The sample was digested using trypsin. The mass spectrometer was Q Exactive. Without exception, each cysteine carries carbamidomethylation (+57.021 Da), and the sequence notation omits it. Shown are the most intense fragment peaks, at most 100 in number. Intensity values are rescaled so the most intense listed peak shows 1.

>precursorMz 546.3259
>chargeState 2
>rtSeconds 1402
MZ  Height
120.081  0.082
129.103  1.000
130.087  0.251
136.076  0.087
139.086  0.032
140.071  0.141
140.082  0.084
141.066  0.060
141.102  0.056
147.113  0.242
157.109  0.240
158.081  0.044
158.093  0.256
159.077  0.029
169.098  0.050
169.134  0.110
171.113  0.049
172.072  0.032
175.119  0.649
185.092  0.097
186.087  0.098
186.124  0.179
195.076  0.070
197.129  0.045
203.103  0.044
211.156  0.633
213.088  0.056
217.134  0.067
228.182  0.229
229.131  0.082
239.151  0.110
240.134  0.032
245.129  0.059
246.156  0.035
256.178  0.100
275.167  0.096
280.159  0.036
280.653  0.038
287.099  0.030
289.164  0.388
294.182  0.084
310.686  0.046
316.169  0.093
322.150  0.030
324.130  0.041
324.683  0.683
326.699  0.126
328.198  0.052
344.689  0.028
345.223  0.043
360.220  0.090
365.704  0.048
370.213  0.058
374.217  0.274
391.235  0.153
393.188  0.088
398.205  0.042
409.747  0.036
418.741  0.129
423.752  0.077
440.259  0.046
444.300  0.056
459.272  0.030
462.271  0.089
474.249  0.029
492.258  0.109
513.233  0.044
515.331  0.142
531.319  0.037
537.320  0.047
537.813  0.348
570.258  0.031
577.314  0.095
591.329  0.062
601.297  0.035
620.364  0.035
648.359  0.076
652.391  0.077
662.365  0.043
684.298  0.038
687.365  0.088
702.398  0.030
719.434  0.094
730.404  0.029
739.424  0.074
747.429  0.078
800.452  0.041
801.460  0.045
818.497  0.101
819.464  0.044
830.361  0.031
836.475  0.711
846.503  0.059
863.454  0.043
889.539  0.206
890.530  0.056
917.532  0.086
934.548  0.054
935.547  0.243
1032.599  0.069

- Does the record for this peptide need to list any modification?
  None to report.

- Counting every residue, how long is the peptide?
  Residues: 10.

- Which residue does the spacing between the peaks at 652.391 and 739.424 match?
  Gap of 87.033 observed, consistent with residue mass 87.032 for serine (S).

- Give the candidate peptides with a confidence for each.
  RVPSHAVVAR, probability 99%

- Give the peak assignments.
  y8 836.475, b6(2+) 324.683, y1 175.119, b5(2+) 289.164, precursor-17(2+) 537.813, b7(2+) 374.217, y1-17 158.093, y9 935.547, y1-18 157.109, a2 228.182, a9 889.539, y5 515.331, y8(2+) 418.741, y6(2+) 326.699, int. VP-28 169.134, b2-17 239.151, int. PSHAV 492.258, a8 818.497, b2 256.178, int. PS 185.092, a7 719.434, b6-17(2+) 316.169, int. PSHA 393.188, b9 917.532, y2-17 229.131, b7 747.429, y6 652.391, b8(2+) 423.752, b6 648.359, y7 739.424, int. PSHAVV 591.329, b8 846.503, y7(2+) 370.213, y3-17 328.198, int. AV 171.113, b7-17(2+) 365.704, precursor-18(2+) 537.320, b4 440.259, int. VP 197.129, y3 345.223, b5-17(2+) 280.653, b5-18(2+) 280.159, y2 246.156, a6 620.364, b9(2+) 459.272, int. PSH 322.150, b7-17 730.404

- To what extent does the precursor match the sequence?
  Calc. m/z 546.3253, error +1.2 ppm.